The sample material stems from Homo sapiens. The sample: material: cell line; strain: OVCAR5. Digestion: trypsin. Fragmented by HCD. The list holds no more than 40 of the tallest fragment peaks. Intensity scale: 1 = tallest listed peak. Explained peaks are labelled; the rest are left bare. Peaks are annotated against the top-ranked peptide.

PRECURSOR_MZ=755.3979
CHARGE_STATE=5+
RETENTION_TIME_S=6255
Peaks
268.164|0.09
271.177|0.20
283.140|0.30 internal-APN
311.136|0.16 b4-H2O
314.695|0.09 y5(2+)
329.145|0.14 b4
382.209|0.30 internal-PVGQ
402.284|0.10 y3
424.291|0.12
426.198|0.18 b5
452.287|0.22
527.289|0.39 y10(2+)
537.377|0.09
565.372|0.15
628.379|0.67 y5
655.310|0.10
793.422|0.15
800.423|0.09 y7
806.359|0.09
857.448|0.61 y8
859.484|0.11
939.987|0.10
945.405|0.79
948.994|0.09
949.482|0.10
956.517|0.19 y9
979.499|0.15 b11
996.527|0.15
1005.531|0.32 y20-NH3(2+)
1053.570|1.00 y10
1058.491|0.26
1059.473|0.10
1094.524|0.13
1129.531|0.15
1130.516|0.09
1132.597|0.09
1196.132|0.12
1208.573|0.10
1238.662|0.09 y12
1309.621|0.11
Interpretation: EGAAPGAARPTAPNAQTPSHLGATLPVGQPVGGDPEVRK as its M+1 isotope
Confidence: 90%
Theoretical neutral mass: 3770.9452 Da
Taxon: Homo sapiens
Observed mass: 3771.953 Da (M+1 peak)
Stretches of unproven order: E1-A4, G6-T11, A12-V27, G28-Q29, G33-D34, P35-E36, V37-K39